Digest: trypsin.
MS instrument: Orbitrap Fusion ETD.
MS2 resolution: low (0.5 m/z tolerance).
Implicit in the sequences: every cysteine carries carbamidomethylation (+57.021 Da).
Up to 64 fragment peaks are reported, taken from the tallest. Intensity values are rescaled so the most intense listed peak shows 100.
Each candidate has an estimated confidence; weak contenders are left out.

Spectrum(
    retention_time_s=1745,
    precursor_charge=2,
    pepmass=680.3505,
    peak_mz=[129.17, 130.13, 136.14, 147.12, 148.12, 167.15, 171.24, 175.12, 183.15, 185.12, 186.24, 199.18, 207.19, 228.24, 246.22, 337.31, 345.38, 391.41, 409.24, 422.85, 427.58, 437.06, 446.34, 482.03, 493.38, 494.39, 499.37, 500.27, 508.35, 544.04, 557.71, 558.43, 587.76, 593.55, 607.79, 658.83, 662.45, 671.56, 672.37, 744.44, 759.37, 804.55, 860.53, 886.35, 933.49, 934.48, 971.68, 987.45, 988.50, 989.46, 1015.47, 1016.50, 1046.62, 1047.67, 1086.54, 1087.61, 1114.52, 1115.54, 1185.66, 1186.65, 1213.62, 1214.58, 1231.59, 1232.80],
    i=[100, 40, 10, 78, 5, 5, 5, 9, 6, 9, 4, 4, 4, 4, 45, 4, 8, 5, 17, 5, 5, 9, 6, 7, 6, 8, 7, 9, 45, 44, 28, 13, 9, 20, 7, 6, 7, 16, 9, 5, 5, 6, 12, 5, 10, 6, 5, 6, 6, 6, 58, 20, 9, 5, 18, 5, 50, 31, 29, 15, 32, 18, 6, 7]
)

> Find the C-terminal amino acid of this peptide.
K (lysine).

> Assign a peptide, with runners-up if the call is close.
[Gln->pyro-Glu]-QMKETREEVVK
Assignment confidence: 0.99
Also possible: nothing close

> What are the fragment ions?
{"y1": 147.12, "y2": 246.22, "y3": 345.38, "y6": 759.37, "y7": 860.53, "y8": 989.46, "b4": 500.27, "b7": 886.35, "b8": 1015.47, "b8++": 508.35, "b9": 1114.52, "b9++": 557.71, "b10": 1213.62, "y1-H2O": 129.17, "y2-H2O": 228.24, "y8-H2O": 971.68, "y10-NH3": 1231.59, "a8": 987.45, "a9": 1086.54, "a10": 1185.66, "parent-H2O++": 671.56, "b8 M+1": 1016.50, "b9 M+1": 1115.54, "b10 M+1": 1214.58}